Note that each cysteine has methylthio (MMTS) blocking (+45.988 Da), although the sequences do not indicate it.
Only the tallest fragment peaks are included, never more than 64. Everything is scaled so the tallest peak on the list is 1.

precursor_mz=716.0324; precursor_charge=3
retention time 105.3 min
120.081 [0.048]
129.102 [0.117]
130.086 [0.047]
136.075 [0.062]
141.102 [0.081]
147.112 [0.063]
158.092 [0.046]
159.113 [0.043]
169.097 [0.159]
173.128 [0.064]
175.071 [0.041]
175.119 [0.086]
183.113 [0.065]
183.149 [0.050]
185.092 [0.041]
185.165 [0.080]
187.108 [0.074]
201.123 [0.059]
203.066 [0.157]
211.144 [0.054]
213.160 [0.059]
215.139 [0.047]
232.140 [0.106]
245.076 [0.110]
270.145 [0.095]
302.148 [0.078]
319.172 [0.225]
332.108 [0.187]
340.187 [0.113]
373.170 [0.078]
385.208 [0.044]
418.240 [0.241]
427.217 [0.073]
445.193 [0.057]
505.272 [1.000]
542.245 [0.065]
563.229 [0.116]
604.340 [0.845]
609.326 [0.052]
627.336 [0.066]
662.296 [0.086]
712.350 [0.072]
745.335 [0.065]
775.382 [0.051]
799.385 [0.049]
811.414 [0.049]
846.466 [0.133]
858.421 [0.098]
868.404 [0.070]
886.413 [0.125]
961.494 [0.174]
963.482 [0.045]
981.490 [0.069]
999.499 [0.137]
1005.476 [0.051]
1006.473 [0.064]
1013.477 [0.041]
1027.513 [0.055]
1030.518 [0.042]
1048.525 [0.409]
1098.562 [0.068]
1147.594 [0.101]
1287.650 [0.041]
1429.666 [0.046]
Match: LSSPLESDGLVSDELVSVSGR 99%
PTMs: none
Elemental formula: C90H152N24O36
Intensity explained: 83%
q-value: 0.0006
Source protein: Uncharacterized protein (AXG93_163s1270, A0A176VCA7)
Species: Marchantia polymorpha
Precursor neutral mass: 2145.075 Da
Labelled peaks: 158.09 (y1-NH3), 159.11 (int(VS-CO)), 169.10 (int(VS-H2O)), 173.13 (a2), 175.07 (int(SS)), 175.12 (y1), 183.11 (b2-H2O), 183.15 (int(PL-CO)), 185.09 (int(SP)), 185.17 (int(LV-CO)), 187.11 (int(VS)), 201.12 (b2), 203.07 (int(SD)), 211.14 (int(PL)), 213.16 (int(LV)), 232.14 (y2), 245.08 (int(DE)), 270.15 (b3-H2O), 302.15 (y3-NH3), 319.17 (y3), 332.11 (int(ESD)), 340.19 (int(PLE)), 373.17 (int(SDGL)), 385.21 (b4), 418.24 (y4), 427.22 (int(SPLE)), 445.19 (int(LESD)), 505.27 (y5), 542.25 (int(PLESD)), 604.34 (y6), 609.33 (b6-H2O), 627.34 (b6), 846.47 (y8), 858.42 (a9), 868.40 (b9-H2O), 886.41 (b9), 961.49 (y9), 981.49 (b10-H2O), 999.50 (b10), 1030.52 (y10-H2O), 1048.53 (y10), 1098.56 (b11), 1147.59 (y11), 1429.67 (b14)

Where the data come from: The sample under study is from Marchantia polymorpha. Protease used: trypsin. The peptide ions were fragmented by HCD; the mass spectrometer was Orbitrap Exploris 480.